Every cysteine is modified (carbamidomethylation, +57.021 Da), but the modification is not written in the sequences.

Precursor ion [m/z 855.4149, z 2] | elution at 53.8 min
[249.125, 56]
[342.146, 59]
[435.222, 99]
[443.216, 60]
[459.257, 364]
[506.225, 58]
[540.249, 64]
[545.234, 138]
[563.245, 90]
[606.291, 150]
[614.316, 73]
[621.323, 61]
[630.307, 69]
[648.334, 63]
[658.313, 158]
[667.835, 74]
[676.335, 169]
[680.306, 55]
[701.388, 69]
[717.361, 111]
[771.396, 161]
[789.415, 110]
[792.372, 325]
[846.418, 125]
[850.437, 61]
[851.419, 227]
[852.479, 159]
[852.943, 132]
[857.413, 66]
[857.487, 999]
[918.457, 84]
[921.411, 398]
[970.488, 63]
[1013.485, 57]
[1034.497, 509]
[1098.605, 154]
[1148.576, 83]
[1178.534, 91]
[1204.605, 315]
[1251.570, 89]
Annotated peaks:
459.257	y5
606.291	y6
792.372	y7
921.411	y8
1034.497	y9
1204.605	y11
717.361	y13 2+
506.225	b4
563.245	b5
676.335	b6
789.415	b7
918.457	b8
1251.570	b10
857.413	y8-CH4SO
545.234	b5-H2O
658.313	b6-H2O
249.125	a2
648.334	a6
Rank 1: EFTQGILEWM[Oxidation]PSGAK (confidence 99%)
Modified residues: oxidation on M10 | Molecular formula: C77H116N18O24S | Theoretical neutral mass: 1708.8131 Da | Precursor error: +1.3 ppm | Backbone bonds with an ion: 8 of 14 | Order not shown by the fragments: E1-F2, T3-Q4, P11-K15

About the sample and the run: The sample was obtained from Arabidopsis thaliana. Experimental condition: extract: IgG bead affinity purification, in-gel tryptic digest. Enzymatic digestion was performed using trypsin. The mass spectrometer used for acquisition was maXis.